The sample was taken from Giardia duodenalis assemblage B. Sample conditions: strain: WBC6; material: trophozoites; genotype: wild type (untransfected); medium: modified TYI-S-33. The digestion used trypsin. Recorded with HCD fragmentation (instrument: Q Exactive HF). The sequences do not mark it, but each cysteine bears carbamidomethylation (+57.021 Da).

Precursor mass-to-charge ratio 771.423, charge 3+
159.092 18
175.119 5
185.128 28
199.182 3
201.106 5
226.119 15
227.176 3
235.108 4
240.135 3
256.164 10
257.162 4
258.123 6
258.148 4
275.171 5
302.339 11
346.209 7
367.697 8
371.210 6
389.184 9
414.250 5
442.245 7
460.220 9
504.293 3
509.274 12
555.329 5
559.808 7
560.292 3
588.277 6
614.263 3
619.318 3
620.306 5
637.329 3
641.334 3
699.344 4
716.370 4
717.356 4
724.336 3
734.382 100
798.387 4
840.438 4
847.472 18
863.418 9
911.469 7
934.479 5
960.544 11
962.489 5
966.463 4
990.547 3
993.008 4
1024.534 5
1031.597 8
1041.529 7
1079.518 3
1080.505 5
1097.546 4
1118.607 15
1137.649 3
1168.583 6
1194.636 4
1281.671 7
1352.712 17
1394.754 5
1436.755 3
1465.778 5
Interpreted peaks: y2 at 275.171 | y3 at 346.209 | y4 at 509.274 | y5 at 637.329 | y6 at 734.382 | y6^2 at 367.697 | y7 at 847.472 | y8 at 960.544 | y9 at 1031.597 | y10 at 1194.636 | y12 at 1436.755 | b2 at 185.128 | b3 at 256.164 | b4 at 442.245 | b5 at 555.329 | b9 at 990.547 | b10 at 1118.607 | b10^2 at 559.808 | b11 at 1281.671 | b11^2 at 641.334 | b12 at 1352.712 | b13 at 1465.778 | y2-H2O at 257.162 | y2-NH3 at 258.148 | y5-NH3 at 620.306 | y6-NH3 at 717.356 | a4 at 414.250 | int(LI-CO) at 199.182 | int(PQ) at 226.119 | int(LI) at 227.176 | int(YA) at 235.108 | int(AW) at 258.123 | int(IAW) at 371.210 | int(PQY) at 389.184 | int(PQYA) at 460.220 | int(PQYAQ) at 588.277 | immonium W at 159.092
Proposed peptides: {"AIAWLIAHNQYAIIPQYAQK": "99%"}
Mods: none; Formula: C110H166N28O27; Theoretical neutral mass: 2311.2477 Da; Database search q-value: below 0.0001; Observed mass: 2311.247 Da